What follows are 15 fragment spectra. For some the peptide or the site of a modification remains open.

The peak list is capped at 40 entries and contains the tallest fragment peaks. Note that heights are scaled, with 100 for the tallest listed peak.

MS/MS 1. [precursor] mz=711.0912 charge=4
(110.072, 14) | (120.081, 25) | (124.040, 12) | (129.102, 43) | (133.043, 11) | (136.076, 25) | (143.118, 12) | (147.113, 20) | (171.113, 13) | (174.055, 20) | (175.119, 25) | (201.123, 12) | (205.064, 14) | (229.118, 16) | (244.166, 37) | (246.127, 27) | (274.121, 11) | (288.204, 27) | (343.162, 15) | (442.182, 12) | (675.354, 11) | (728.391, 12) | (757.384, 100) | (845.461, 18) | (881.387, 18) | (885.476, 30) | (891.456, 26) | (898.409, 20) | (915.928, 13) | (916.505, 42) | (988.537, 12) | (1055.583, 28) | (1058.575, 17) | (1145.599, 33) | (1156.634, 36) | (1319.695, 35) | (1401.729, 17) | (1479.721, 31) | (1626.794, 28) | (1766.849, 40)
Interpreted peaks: 757.384 [y6], 1766.849 [y15-CH4SO], 1156.634 [y10], 1319.695 [y11], 1479.721 [y12], 885.476 [y7], 1055.583 [y9], 1626.794 [y13], 175.119 [y1], 120.081 [imm. F], 136.076 [imm. Y], 229.118 [internal-VE], 110.072 [imm. H], 205.064 [internal-GM[+15.9949]], 171.113 [internal-IG], 915.928 [y15++], 143.118 [internal-IG-CO], 201.123 [internal-VE-CO], 133.043 [imm. C(cam)]
Shortlist: {"WNHITDQIGM[+15.9949]FC[+57.0215]YTGLKPEQVER selected as M+3": "90%"}
Formula: C125H188N34O38S2; Share of listed intensity explained: 53%; Bond coverage: 9 of 22; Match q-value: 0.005; Protein: Aspartate aminotransferase (LOC118273610, A0A9R0EP19); Precursor neutral mass: 2840.336 Da (M+3 peak)

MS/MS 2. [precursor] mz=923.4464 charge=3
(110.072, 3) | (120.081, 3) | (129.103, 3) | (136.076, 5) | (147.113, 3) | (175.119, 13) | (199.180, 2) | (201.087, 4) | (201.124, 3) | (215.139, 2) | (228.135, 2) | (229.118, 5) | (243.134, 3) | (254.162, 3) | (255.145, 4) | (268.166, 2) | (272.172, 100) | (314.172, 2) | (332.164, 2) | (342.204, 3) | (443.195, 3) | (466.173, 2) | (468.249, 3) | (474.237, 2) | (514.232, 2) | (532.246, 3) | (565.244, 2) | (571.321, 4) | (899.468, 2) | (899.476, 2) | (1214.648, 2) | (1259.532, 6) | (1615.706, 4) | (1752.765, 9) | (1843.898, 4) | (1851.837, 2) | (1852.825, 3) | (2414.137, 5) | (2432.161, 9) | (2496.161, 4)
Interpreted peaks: 272.172 [y2], 175.119 [y1], 2432.161 [b21-CH4SO], 229.118 [internal-LD], 2496.161 [b21], 201.087 [b2], 255.145 [y2-NH3], 110.072 [imm. H], 532.246 [b5], 201.124 [internal-LD-CO], 443.195 [b4-H2O], 468.249 [b5-CH4SO], 254.162 [y2-H2O], 332.164 [internal-AIM[+15.9949]], 314.172 [b3], 514.232 [b5-H2O]
Shortlist: {"EAIM[+15.9949]AIVHQLDNQC[+57.0215]REEVDIDPR selected as M+1": "60%", "anything else": "40%"}
Precursor neutral mass: 2767.317 Da (M+1 peak)

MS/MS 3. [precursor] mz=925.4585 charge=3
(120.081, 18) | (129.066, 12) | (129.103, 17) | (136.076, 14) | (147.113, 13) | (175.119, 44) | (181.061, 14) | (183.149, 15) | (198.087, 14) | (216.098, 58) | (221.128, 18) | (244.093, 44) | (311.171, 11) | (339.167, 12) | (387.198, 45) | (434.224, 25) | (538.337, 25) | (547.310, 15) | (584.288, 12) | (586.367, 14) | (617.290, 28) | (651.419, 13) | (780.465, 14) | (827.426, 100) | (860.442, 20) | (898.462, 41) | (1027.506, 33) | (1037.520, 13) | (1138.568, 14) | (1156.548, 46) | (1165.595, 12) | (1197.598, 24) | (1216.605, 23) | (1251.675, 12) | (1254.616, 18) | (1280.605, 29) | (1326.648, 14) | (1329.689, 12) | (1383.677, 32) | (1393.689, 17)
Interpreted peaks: 827.426 [y7], 216.098 [internal-QS], 1156.548 [y10], 387.198 [y3], 175.119 [y1], 898.462 [y8], 1027.506 [y9], 1383.677 [y13], 617.290 [y5], 538.337 [b5-H3PO4], 780.465 [b7-H3PO4], 1326.648 [y12], 198.087 [internal-QS-H2O], 651.419 [b6-H3PO4]
Shortlist: {"KS[+79.9663]QIVLEGQSLQGGIEEAPITEPDR": "90%"}
Formula: C115H193N32O45P; Precursor error: +0.1 ppm; Share of listed intensity explained: 53%; Bond coverage: 9 of 24; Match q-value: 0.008; Protein: Phosphorylase b kinase regulatory subunit (LOC118263639, A0A9R0E977); Precursor neutral mass: 2773.354 Da

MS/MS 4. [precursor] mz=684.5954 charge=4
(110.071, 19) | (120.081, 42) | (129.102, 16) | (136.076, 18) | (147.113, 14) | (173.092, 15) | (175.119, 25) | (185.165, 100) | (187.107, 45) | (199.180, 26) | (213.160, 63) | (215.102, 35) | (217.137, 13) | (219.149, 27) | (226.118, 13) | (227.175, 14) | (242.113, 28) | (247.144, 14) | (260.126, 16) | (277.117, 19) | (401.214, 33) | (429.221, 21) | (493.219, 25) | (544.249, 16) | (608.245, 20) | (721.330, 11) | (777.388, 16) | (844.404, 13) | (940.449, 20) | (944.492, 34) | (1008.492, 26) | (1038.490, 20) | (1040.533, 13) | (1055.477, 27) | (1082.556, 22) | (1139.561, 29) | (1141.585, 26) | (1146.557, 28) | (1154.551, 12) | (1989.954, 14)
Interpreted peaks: 185.165 [a2], 213.160 [b2], 120.081 [imm. F], 1146.557 [y10], 1141.585 [b23-H2O++], 175.119 [y1], 493.219 [y4], 1082.556 [y10-CH4SO], 429.221 [y4-CH4SO], 608.245 [y5], 110.071 [imm. H], 544.249 [y5-CH4SO], 1989.954 [y19], 721.330 [y6]
Shortlist: {"VIVFEGTPSAHATAHAPQSLLN[+0.9840]GM[+15.9949]NR": "90%"}
Formula: C118H187N35O38S; Precursor error: +1.0 ppm; Share of listed intensity explained: 44%; Bond coverage: 7 of 25; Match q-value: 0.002; Precursor neutral mass: 2734.352 Da

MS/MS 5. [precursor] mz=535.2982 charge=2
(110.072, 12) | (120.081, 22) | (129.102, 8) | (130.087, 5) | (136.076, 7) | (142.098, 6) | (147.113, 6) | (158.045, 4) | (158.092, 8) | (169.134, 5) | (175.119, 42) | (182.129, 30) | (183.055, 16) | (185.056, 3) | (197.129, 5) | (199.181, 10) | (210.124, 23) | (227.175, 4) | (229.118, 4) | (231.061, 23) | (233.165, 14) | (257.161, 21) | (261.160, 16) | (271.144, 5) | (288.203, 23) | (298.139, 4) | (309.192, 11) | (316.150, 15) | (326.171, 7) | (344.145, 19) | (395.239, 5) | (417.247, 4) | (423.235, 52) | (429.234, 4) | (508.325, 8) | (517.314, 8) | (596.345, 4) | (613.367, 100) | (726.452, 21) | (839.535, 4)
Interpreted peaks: 613.367 [y5], 175.119 [y1], 231.061 [b2], 288.203 [y2], 726.452 [y6], 344.145 [b3], 316.150 [a3], 199.181 [internal-IL-CO], 158.092 [y1-NH3], 326.171 [internal-PVE], 169.134 [internal-PV-CO], 197.129 [internal-PV], 839.535 [y7], 227.175 [internal-IL], 229.118 [internal-DI], 596.345 [y5-NH3], 417.247 [y3]
Shortlist: {"N[+0.9840]DILPVEIR": "98%"}
Formula: C47H80N12O16; Precursor error: +0.3 ppm; Share of listed intensity explained: 51%; Bond coverage: 6 of 8; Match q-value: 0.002; Precursor neutral mass: 1068.582 Da

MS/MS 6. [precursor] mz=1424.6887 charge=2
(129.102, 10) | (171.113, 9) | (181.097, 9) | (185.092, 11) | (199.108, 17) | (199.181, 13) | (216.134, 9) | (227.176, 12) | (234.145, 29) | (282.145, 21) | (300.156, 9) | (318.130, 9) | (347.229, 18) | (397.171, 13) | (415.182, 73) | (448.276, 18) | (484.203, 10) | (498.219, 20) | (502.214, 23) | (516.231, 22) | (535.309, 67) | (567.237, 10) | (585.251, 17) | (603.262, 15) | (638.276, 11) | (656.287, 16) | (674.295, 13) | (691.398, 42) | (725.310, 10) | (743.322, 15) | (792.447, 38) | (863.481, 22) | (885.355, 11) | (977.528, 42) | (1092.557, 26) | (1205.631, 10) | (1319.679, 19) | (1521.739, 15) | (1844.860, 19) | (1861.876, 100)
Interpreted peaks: 1861.876 [y18], 415.182 [internal-PTTD], 535.309 [y5], 977.528 [y10], 691.398 [y7], 792.447 [y8], 234.145 [y2], 1092.557 [y11], 863.481 [y9], 516.231 [internal-PTTDT], 282.145 [internal-PTT-H2O], 1844.860 [y18-NH3], 1319.679 [y13], 347.229 [y3], 448.276 [y4], 199.108 [internal-PT], 603.262 [internal-PTTDTS], 1521.739 [y15], 199.181 [a2], 227.176 [b2], 185.092 [internal-SP], 1205.631 [y12], 129.102 [y1-H2O], 181.097 [internal-PT-H2O], 171.113 [internal-PT-CO], 318.130 [internal-TTD], 216.134 [y2-H2O], 300.156 [internal-PTT]
Shortlist: {"LLSPTTDTSAPENSDNLDNATGVSTLSK": "99%"}
Formula: C117H194N32O50; Precursor error: +0.2 ppm; Share of listed intensity explained: 81%; Bond coverage: 14 of 27; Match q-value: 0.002; Precursor neutral mass: 2847.363 Da; Cleavage: one end was not made by the enzyme

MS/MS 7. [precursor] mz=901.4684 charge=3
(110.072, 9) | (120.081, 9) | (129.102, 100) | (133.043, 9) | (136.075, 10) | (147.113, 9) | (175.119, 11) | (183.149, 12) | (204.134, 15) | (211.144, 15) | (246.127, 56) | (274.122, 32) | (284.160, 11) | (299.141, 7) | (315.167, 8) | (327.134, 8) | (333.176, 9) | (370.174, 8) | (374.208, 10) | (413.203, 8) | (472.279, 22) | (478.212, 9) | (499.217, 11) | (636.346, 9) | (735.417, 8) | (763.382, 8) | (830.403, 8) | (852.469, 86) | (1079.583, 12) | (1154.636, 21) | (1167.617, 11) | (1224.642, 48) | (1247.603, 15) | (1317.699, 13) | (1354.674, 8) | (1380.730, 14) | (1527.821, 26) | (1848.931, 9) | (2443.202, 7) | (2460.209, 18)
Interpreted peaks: 129.102 [y1-H2O], 2460.209 [y23], 204.134 [y2], 110.072 [imm. H], 333.176 [y3], 1848.931 [y17], 120.081 [imm. F], 147.113 [y1], 315.167 [y3-H2O], 763.382 [y7], 2443.202 [y23-NH3]
Shortlist: {"IKPGTNELAFIVSHNM[+15.9949]GLTSLEEGK selected as M+1": "85%", "anything else": "15%"}
Formula: C118H193N31O39S; Share of listed intensity explained: 28%; Bond coverage: 6 of 24; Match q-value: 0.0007; Precursor neutral mass: 2701.383 Da (M+1 peak)

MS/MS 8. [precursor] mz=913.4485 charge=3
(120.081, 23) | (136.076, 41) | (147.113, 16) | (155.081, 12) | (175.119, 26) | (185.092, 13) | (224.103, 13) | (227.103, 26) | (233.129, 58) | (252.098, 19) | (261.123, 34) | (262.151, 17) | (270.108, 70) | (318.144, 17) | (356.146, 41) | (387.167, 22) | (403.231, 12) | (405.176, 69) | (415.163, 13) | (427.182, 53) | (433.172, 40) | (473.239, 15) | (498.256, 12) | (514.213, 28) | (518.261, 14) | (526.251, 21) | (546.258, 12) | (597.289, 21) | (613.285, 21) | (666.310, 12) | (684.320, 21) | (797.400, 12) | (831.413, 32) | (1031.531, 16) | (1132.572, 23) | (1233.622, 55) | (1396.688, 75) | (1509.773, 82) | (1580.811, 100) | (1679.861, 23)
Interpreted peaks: 1580.811 [y13], 1509.773 [y12], 1396.688 [y11], 270.108 [b3], 405.176 [a4], 233.129 [internal-PY-CO], 1233.622 [y10], 427.182 [internal-PEEA], 136.076 [imm. Y], 356.146 [internal-PEE], 433.172 [b4], 261.123 [internal-PY], 831.413 [y6], 175.119 [y1], 227.103 [internal-PE], 1132.572 [y9], 526.251 [internal-PEEAV], 597.289 [internal-PEEAVA], 252.098 [b3-H2O], 262.151 [y2], 318.144 [internal-GPY], 1031.531 [y8], 518.261 [a5], 185.092 [internal-SP], 415.163 [b4-H2O], 155.081 [internal-GP], 546.258 [b5]
Shortlist: {"DGPYISPEEAVAIYTTTVHW[+3.9949]LESR": "85%", "anything else": "15%"}
Formula: C123H184N30O41; Precursor error: +0.1 ppm; Share of listed intensity explained: 81%; Bond coverage: 12 of 23; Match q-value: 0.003; Precursor neutral mass: 2737.324 Da

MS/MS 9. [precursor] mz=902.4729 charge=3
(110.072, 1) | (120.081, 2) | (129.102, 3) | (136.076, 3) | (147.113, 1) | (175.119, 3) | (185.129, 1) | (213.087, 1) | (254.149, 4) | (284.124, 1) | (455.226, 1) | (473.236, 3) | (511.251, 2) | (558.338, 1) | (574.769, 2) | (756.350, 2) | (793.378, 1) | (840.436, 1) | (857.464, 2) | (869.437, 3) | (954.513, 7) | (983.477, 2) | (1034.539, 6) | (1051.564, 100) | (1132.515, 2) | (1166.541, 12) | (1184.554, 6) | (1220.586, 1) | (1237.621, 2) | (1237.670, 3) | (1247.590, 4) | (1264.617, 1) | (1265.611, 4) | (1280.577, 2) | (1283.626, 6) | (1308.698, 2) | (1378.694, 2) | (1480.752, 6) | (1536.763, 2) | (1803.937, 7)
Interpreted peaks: 1051.564 [y11], 1166.541 [b12-H2O], 954.513 [y10], 1184.554 [b12], 1283.626 [b13], 1034.539 [y11-NH3], 1265.611 [b13-H2O], 1237.670 [y13], 175.119 [y1], 869.437 [b8], 473.236 [b4], 983.477 [b9], 857.464 [y9], 756.350 [b7], 1308.698 [y14], 1536.763 [b16-H2O], 1378.694 [b14-H2O], 511.251 [internal-PDALN], 284.124 [internal-PDA], 455.226 [b4-H2O], 558.338 [y6], 213.087 [internal-PD], 185.129 [internal-AL], 840.436 [y9-NH3]
Shortlist: {"KENTPDALNGGSVLASVPPNNAALAAGR selected as M+1": "90%"}
Formula: C114H190N36O40; Share of listed intensity explained: 80%; Bond coverage: 13 of 27; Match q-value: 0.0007; Precursor neutral mass: 2704.397 Da (M+1 peak)

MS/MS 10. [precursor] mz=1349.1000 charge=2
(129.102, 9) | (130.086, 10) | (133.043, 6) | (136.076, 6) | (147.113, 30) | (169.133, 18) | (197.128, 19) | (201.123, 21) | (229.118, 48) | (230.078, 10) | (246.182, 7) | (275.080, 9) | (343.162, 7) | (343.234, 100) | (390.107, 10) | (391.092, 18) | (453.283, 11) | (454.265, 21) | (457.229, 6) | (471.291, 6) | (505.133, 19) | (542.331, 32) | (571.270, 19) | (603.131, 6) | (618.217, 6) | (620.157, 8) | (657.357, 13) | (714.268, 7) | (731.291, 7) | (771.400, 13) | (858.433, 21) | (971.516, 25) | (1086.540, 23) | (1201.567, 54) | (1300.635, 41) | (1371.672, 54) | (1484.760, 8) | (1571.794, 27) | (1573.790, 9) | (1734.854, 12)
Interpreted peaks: 343.234 [y3], 1371.672 [y13], 1201.567 [y11], 229.118 [b2], 1300.635 [y12], 542.331 [y5], 147.113 [y1], 1571.794 [y15], 971.516 [y9], 1086.540 [y10], 201.123 [a2], 858.433 [y8], 454.265 [y4-NH3], 197.128 [internal-PV], 391.092 [internal-DN[+0.9840]C[+57.0215]], 169.133 [internal-PV-CO], 771.400 [y7], 657.357 [y6], 1734.854 [y16], 453.283 [y4-H2O], 230.078 [internal-ND], 130.086 [y1-NH3], 129.102 [y1-H2O], 1484.760 [y14], 714.268 [b6-H2O], 246.182 [y2], 471.291 [y4], 457.229 [b4], 133.043 [imm. C(cam)], 136.076 [imm. Y]
Shortlist: {"VEIDN[+0.9840]C[+57.0215]DDYSLAVDDLSNDAQPVK selected as M+1": "55%", "VEIDNC[+57.0215]DDYSLAVDDLSNDAQPVK selected as M+2": "30%"}
Precursor neutral mass: 2696.185 Da (M+1 peak)

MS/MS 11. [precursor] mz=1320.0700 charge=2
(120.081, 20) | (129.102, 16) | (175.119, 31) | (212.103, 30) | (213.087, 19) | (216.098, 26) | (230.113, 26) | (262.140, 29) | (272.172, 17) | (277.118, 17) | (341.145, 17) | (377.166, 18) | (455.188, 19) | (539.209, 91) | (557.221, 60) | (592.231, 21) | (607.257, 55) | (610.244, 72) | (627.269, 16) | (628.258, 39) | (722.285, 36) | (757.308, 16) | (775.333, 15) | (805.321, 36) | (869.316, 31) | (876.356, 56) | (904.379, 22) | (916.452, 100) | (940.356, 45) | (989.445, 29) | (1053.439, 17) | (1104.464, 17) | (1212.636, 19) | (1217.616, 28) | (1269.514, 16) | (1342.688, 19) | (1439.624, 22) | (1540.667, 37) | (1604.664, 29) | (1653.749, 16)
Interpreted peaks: 557.221 [b5-NH3], 876.356 [y8-CH4SO], 607.257 [y5], 940.356 [y8], 628.258 [b6-NH3], 1540.667 [y14-CH4SO], 722.285 [y6], 805.321 [y7-CH4SO], 869.316 [y7], 212.103 [b2-H2O], 262.140 [y2], 1604.664 [y14], 989.445 [y9-CH4SO], 216.098 [internal-NT], 230.113 [b2], 1439.624 [y13-CH4SO], 120.081 [imm. F], 213.087 [b2-NH3], 455.188 [b4-H2O], 377.166 [y3], 1104.464 [y10-CH4SO], 341.145 [b3-H2O], 277.118 [internal-FE], 1053.439 [y9], 129.102 [y1-H2O], 1269.514 [y11], 627.269 [b6-H2O], 1653.749 [y15-CH4SO], 775.333 [b7-NH3]
Shortlist: {"QTENTAFEITSFTDIAM[+15.9949]DTEDDK selected as M+1": "90%"}
Formula: C110H168N26O47S; Share of listed intensity explained: 65%; Bond coverage: 10 of 22; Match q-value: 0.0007; Precursor neutral mass: 2638.125 Da (M+1 peak)

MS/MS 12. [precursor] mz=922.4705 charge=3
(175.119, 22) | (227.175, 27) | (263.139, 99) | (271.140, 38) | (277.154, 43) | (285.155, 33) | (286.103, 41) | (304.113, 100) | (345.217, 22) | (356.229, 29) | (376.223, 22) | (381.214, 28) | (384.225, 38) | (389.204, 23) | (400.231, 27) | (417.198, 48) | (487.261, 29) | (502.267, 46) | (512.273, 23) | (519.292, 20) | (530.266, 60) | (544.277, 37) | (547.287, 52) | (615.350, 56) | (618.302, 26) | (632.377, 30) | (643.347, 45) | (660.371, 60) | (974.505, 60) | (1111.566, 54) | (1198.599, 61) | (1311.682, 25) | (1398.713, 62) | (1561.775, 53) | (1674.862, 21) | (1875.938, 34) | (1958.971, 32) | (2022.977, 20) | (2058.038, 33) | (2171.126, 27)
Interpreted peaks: 304.113 [b3], 1398.713 [y13], 1198.599 [y11], 974.505 [y9], 1111.566 [y10], 1561.775 [y14], 547.287 [y10-H2O++], 417.198 [b4], 277.154 [internal-LY], 286.103 [b3-H2O], 1875.938 [y17], 2058.038 [y19-CH4SO], 1958.971 [y18-CH4SO], 487.261 [y4], 227.175 [internal-LL], 400.231 [y3], 2171.126 [y20-CH4SO], 618.302 [y5], 1311.682 [y12], 389.204 [a4], 512.273 [b5-H2O], 175.119 [y1], 1674.862 [y15], 2022.977 [y18]
Shortlist: {"TSDLLLVM[+15.9949]SNLYSLSHGSLVMSPQR selected as M+1": "98%"}
Formula: C119H198N32O39S2; Share of listed intensity explained: 59%; Bond coverage: 15 of 24; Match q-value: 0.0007; Precursor neutral mass: 2764.390 Da (M+1 peak)

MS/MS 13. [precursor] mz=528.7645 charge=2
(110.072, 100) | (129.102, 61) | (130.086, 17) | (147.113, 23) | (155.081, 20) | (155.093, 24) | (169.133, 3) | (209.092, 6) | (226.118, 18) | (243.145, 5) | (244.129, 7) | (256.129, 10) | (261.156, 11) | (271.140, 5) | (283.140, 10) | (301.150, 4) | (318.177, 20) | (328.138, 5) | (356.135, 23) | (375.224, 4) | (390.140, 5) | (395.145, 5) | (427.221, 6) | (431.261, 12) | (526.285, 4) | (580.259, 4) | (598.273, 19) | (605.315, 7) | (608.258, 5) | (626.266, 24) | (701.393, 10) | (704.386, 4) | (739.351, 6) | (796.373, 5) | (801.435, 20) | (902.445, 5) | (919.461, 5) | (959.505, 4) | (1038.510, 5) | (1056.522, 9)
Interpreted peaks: 110.072 [imm. H], 129.102 [y1-H2O], 626.266 [b6], 147.113 [y1], 356.135 [b2], 318.177 [y3], 598.273 [a6], 130.086 [y1-NH3], 431.261 [y4], 261.156 [y2], 701.393 [y8], 1056.522 [precursor], 244.129 [y2-NH3], 739.351 [b7], 390.140 [internal-W[+31.9898]GGG], 919.461 [y9], 796.373 [b8], 271.140 [internal-GGGV], 328.138 [a2], 243.145 [y2-H2O], 395.145 [b3-H2O], 608.258 [b6-H2O], 301.150 [y3-NH3]
Shortlist: {"HW[+31.9898]GGGVLGNK": "90%"}
Formula: C46H69N15O14; Precursor error: -0.4 ppm; Share of listed intensity explained: 71%; Bond coverage: 6 of 9; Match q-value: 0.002; Precursor neutral mass: 1055.514 Da

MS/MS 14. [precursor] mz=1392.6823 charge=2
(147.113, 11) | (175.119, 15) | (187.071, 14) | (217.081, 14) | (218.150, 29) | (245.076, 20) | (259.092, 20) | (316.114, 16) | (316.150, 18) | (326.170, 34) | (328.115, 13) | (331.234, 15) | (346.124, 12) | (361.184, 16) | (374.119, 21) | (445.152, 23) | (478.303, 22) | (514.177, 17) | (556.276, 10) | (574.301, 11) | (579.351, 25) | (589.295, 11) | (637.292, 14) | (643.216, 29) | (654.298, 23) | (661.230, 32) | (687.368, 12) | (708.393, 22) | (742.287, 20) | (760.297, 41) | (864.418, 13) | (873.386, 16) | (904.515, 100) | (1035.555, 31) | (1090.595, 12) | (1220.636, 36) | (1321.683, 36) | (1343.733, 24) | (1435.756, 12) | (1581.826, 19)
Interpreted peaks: 904.515 [y8], 760.297 [b7], 1321.683 [y12], 1220.636 [y11], 326.170 [internal-PVE], 661.230 [b6], 1035.555 [y9], 218.150 [y2], 643.216 [b6-H2O], 579.351 [y5], 445.152 [b4], 708.393 [y6], 478.303 [y4], 374.119 [internal-DEE], 259.092 [internal-EE], 742.287 [b7-H2O], 245.076 [internal-DE], 1581.826 [y14], 316.150 [internal-SEV], 514.177 [b5-H2O], 316.114 [b3], 873.386 [b8], 331.234 [y3], 187.071 [b2], 217.081 [internal-ES], 328.115 [internal-EES-H2O], 687.368 [internal-PVETFI], 346.124 [internal-EES], 147.113 [y1]
Shortlist: {"ADEESEVIAEQFLTGQMPVETFIAK selected as M+2": "99%"}
Formula: C123H192N28O43S; Share of listed intensity explained: 82%; Bond coverage: 17 of 24; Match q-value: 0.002; Precursor neutral mass: 2783.350 Da (M+2 peak)

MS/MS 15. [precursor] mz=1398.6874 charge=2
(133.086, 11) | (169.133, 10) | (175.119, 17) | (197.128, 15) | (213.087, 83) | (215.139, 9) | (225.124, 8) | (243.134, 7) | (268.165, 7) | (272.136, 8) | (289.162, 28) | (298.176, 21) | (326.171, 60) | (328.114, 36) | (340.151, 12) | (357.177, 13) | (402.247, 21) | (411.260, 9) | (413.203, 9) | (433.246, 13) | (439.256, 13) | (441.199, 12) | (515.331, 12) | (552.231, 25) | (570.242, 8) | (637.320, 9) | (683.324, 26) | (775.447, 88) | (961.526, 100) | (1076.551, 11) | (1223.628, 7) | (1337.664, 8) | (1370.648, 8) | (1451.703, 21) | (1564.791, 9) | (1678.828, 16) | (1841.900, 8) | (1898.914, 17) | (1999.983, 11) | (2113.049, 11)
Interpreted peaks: 961.526 [y7], 775.447 [y6], 213.087 [internal-DP], 326.171 [internal-LDP], 328.114 [internal-DPD], 289.162 [y2], 683.324 [b6], 552.231 [b5-H2O], 402.247 [y3], 1451.703 [y11], 1898.914 [y15], 175.119 [y1], 1678.828 [y13], 439.256 [internal-PDII], 441.199 [internal-LDPD], 515.331 [y4], 340.151 [b3-H2O], 1076.551 [y8], 2113.049 [y17], 1999.983 [y16], 215.139 [a2], 1564.791 [y12], 570.242 [b5], 272.136 [y2-NH3], 1337.664 [y10], 225.124 [b2-H2O], 1841.900 [y14], 243.134 [b2], 1223.628 [y9]
Shortlist: {"ELDPDIITGYNINNFDWPYLINR selected as M+1": "99%"}
Formula: C129H187N31O39; Share of listed intensity explained: 85%; Bond coverage: 18 of 22; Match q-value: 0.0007; Precursor neutral mass: 2795.360 Da (M+1 peak)

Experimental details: Species in the dataset: Spodoptera frugiperda and Trichoplusia ni. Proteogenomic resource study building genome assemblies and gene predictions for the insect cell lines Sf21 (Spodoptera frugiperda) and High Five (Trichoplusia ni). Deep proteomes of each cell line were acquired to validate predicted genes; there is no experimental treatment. The digest was prepared with trypsin. Peaks come from MaxQuant's processed lists, in which most multiply charged fragments are given as 1+.